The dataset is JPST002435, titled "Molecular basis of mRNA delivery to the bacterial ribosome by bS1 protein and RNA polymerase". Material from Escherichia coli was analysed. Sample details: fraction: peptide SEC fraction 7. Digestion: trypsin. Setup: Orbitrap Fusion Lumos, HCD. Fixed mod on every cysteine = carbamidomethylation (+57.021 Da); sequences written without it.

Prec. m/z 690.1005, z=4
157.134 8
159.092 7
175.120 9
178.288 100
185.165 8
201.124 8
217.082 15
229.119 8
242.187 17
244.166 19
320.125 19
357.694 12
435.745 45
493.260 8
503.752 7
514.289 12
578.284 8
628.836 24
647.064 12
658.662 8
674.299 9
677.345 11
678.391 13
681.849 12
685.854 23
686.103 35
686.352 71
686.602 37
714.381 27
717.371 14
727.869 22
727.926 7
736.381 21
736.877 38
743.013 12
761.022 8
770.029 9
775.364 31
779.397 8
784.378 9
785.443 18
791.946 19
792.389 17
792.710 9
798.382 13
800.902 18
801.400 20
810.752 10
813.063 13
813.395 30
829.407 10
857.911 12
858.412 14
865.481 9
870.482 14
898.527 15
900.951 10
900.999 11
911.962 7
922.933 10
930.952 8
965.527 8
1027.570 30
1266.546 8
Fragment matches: nothing assigned
Proposed peptide: no reliable match
Precursor neutral mass: 2756.373 Da